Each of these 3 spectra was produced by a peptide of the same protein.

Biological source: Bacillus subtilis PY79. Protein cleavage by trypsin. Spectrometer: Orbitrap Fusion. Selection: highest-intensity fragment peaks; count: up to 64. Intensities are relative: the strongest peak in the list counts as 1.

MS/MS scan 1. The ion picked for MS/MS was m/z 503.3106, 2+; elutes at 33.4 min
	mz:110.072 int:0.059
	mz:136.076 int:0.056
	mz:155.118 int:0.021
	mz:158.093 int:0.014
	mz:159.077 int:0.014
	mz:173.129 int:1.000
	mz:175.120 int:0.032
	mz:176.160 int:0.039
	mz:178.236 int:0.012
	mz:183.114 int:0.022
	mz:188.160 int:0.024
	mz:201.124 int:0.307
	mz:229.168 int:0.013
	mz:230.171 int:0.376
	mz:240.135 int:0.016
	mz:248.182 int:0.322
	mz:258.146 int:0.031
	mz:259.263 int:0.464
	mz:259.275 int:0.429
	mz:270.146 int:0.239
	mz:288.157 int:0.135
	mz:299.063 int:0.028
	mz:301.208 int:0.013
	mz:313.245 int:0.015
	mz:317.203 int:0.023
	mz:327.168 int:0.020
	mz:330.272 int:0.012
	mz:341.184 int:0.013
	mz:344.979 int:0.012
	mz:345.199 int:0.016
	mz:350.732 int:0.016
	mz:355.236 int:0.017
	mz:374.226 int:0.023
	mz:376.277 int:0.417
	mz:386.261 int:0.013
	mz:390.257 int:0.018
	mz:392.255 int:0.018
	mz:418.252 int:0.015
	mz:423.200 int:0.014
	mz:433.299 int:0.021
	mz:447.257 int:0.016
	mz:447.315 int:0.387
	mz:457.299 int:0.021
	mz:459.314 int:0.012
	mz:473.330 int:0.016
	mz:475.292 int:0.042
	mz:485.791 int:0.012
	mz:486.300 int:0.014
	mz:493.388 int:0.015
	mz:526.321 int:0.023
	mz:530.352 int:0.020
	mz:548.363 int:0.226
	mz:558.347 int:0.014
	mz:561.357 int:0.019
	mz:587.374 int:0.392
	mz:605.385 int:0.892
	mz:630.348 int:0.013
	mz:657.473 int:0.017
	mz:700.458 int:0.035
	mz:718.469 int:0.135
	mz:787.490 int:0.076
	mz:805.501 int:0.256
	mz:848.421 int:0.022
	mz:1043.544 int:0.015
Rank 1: SISLGTAK(tmt)
Estimated confidence: 99%
Other possibilities: none close
Fragment matches: 159.08 -> internal-GT | 173.13 -> a2 | 183.11 -> b2-H2O | 201.12 -> b2 | 230.17 -> cleaved tag | 240.14 -> internal-SLG-H2O | 258.15 -> internal-SLG | 270.15 -> b3-H2O | 288.16 -> b3 | 350.73 -> y5-H2O²⁺ | 376.28 -> y1 | 447.32 -> y2 | 530.35 -> y3-H2O | 548.36 -> y3 | 587.37 -> y4-H2O | 605.39 -> y4 | 630.35 -> b7 | 700.46 -> y5-H2O | 718.47 -> y5 | 787.49 -> y6-H2O | 805.50 -> y6

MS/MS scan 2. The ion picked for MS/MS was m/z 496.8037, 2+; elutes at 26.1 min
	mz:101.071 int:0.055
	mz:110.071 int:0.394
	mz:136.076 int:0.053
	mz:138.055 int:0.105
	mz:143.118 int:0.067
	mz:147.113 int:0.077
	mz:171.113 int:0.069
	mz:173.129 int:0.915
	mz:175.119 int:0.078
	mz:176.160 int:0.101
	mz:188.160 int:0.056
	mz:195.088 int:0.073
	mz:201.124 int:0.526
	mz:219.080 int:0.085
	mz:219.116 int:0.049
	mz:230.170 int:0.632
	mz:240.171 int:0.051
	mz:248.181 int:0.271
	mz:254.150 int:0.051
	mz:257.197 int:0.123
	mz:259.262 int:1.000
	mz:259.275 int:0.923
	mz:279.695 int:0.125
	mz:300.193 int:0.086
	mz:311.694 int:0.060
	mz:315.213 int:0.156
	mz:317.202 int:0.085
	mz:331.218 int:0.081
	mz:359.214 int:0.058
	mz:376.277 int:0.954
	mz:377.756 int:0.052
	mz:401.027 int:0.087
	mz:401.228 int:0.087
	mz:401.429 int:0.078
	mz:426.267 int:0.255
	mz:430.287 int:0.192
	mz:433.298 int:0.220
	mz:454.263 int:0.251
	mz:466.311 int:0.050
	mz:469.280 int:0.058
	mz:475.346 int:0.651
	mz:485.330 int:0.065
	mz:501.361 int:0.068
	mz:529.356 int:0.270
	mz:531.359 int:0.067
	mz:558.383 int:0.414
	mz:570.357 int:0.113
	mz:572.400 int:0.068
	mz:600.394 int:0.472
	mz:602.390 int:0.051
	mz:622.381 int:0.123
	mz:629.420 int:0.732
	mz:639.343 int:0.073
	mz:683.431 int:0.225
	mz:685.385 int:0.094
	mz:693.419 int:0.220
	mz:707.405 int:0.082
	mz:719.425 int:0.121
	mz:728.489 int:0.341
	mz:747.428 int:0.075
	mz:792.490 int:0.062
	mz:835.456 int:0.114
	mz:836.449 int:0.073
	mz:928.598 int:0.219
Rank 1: TVVAM(ox)VK(tmt)
Estimated confidence: 99%
Other possibilities: none close
Fragment matches: 173.13 -> a2 | 201.12 -> b2 | 230.17 -> cleaved tag | 300.19 -> b3 | 376.28 -> y1 | 475.35 -> y2 | 558.38 -> y3-CH4SO | 622.38 -> y3 | 629.42 -> y4-CH4SO | 693.42 -> y4 | 728.49 -> y5-CH4SO | 792.49 -> y5

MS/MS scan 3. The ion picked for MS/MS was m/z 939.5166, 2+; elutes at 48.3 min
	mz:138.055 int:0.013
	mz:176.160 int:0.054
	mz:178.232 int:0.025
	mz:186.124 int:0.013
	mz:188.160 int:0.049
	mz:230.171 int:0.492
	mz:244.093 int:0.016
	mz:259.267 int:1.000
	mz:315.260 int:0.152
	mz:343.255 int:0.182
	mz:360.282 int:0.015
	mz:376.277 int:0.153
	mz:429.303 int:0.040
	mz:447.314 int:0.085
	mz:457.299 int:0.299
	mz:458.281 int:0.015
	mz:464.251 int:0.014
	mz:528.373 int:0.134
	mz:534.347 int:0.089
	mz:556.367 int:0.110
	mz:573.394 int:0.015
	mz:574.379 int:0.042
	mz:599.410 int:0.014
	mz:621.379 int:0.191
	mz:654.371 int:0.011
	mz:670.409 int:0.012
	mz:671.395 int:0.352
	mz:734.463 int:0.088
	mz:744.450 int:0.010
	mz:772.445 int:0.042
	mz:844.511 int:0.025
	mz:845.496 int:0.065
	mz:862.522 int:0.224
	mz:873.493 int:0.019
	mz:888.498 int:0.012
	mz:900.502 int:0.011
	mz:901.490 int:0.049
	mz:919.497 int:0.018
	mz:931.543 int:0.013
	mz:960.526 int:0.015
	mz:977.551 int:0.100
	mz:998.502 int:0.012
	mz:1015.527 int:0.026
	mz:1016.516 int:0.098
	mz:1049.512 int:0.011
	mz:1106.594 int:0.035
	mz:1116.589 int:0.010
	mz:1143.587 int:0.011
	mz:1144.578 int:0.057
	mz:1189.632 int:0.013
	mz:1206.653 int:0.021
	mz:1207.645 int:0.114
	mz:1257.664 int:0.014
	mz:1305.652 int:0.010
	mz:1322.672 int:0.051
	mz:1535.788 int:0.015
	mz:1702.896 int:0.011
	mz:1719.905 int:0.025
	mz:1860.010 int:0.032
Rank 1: (tmt)-INVN(deam)TEN(deam)QISSAK(tmt)
Estimated confidence: 99%
Other possibilities: none close
Fragment matches: 230.17 -> cleaved tag | 244.09 -> internal-N(deam)Q | 315.26 -> a1 | 343.26 -> b1 | 376.28 -> y1 | 429.30 -> a2 | 447.31 -> y2 | 457.30 -> b2 | 528.37 -> a3 | 534.35 -> y3 | 556.37 -> b3 | 621.38 -> y4 | 654.37 -> b4-NH3 | 671.40 -> b4 | 734.46 -> y5 | 744.45 -> a5 | 772.45 -> b5 | 844.51 -> y6-H2O | 845.50 -> y6-NH3 | 862.52 -> y6 | 873.49 -> a6 | 901.49 -> b6 | 960.53 -> y7-NH3 | 977.55 -> y7 | 998.50 -> b7-H2O | 1016.52 -> b7 | 1106.59 -> y8 | 1144.58 -> b8 | 1189.63 -> y9-H2O | 1207.65 -> y9 | 1257.66 -> b9 | 1305.65 -> y10-NH3 | 1322.67 -> y10 | 1535.79 -> y12

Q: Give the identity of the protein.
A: Probable fructose-bisphosphate aldolase (fbaA, P13243).

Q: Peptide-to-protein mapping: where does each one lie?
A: TVVAMVK (62-68), SISLGTAK (222-229), INVNTENQISSAK (230-242).

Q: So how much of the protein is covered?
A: Of the 285 residues in the protein, the peptides cover 28, or 10%.